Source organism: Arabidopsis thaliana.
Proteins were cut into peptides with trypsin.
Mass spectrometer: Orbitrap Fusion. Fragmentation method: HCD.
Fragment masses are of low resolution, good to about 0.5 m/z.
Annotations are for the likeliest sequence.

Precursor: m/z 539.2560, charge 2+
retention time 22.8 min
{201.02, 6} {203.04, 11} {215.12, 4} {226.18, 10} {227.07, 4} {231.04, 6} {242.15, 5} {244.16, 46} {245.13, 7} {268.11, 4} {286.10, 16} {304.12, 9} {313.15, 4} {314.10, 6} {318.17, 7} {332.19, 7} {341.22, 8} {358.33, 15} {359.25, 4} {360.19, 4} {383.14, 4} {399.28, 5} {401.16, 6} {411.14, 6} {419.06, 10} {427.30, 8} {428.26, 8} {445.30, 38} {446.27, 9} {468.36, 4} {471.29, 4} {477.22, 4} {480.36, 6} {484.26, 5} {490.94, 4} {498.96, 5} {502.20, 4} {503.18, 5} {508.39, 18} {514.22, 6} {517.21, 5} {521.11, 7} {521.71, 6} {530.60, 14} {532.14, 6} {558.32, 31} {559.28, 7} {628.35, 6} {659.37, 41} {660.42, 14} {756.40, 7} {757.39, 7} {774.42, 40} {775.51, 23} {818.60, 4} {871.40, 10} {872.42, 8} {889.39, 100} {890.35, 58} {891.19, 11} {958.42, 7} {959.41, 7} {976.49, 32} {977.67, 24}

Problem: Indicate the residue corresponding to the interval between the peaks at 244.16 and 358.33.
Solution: Peak-to-peak difference 114.17; matches asparagine (N), residue mass 114.04.

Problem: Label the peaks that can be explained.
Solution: y2 +PK (244.16); y3 +N (358.33); y4 +S (445.30); y5 +L (558.32); y6 +T (659.37); y7 +D (774.42); y8 +D (889.39); y9 +S (976.49); b3 +TSD (304.12); b4 +D (419.06); y2-H2O (226.18); y3-NH3 (341.22); y4-H2O (427.30); y4-NH3 (428.26); y7-H2O (756.40); y7-NH3 (757.39); y8-H2O (871.40); y9-H2O (958.42); b3-H2O (286.10); b4-H2O (401.16); b5-H2O (502.20); y3 M+1 (359.25); y4 M+1 (446.27); y5 M+1 (559.28); y6 M+1 (660.42); y7 M+1 (775.51); y8 M+1 (890.35); y9 M+1 (977.67)

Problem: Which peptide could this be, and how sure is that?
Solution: TSDDTLSNPK [99%]